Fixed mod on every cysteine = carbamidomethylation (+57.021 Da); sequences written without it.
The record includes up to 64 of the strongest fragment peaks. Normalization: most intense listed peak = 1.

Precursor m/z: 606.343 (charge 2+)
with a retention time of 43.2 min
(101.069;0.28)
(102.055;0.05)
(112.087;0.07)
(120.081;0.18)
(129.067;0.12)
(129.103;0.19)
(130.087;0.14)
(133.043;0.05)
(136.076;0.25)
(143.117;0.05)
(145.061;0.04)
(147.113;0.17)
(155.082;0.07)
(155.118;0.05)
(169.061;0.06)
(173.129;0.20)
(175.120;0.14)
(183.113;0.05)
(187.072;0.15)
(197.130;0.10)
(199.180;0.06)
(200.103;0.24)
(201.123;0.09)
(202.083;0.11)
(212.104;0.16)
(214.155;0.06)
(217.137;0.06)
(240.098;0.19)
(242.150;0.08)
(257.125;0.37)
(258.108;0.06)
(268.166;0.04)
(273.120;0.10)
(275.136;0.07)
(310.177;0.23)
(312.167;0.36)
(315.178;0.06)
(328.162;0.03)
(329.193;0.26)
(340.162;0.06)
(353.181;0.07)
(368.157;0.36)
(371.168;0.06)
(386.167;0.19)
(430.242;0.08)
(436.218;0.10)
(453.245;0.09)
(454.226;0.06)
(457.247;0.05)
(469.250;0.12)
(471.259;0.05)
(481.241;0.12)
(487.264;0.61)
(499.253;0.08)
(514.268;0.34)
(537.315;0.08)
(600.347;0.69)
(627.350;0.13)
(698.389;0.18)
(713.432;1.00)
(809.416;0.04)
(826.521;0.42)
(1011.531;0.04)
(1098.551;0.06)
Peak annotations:
mz,ion
175.120,y1 +R
329.193,y3 +PG
430.242,y4 +T
487.264,y5 +G
600.347,y6 +I
713.432,y7 +L
826.521,y8 +I
187.072,b2 +EG
258.108,b3 +A
386.167,b4 +Q
499.253,b5 +I
312.167,y3-NH3
469.250,y5-H2O
169.061,b2-H2O
240.098,b3-H2O
368.157,b4-H2O
481.241,b5-H2O
102.055,a1
471.259,a5
129.067,int(GA)
155.082,int(PG)
200.103,int(AQ)
214.155,int(QI-CO)
242.150,int(QI)
257.125,int(GAQ)
112.087,immonium R-NH3
Proposed peptide: EGAQILIGTPGR (0.99)
Chemical formula: C52H90N16O17
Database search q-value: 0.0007
Neutral mass: 1210.671 Da
Likely co-fragmented peptide: LSGGAQAIGFYK (2+, m/z 606.33): y1 147.113, b2 201.123, y2 310.177, y3 457.247, y4 514.268, y5 627.350, b8 698.389, y10 1011.531

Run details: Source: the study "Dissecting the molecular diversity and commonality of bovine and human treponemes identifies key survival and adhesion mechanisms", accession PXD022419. Digestion of the proteins employed trypsin. Source instrument: Q Exactive.